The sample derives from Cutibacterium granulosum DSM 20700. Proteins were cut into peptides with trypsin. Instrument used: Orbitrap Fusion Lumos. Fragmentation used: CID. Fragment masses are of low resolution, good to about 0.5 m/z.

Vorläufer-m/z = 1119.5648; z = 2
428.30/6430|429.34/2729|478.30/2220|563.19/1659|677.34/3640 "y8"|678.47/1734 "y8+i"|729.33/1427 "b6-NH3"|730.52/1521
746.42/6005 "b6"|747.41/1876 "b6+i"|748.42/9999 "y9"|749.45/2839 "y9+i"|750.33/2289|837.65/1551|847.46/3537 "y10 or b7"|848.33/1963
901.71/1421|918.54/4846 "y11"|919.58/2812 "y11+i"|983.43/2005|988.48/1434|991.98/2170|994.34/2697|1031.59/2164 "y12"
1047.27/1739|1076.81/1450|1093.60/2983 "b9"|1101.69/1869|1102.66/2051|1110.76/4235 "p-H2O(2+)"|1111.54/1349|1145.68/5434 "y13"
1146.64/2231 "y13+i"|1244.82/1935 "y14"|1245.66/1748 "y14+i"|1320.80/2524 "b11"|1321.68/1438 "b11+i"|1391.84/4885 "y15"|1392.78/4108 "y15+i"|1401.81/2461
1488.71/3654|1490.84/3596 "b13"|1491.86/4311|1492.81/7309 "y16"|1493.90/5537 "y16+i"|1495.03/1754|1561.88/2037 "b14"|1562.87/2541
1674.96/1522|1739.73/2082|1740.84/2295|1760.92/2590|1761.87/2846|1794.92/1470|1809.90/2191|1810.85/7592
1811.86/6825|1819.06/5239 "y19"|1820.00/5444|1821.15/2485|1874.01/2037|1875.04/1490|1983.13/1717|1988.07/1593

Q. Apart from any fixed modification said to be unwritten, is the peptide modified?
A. None to report.

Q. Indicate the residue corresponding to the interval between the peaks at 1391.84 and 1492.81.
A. Observed difference: 100.97. Matching residue: threonine (T). Residue mass: 101.05.

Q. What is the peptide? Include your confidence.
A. KQYPNDTFVNLAVAGGSGSNAK, almost certain

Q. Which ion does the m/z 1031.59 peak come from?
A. Peak at m/z 1031.59, assigned y12: the last 12 residues (LAVAGGSGSNAK), charge 1+.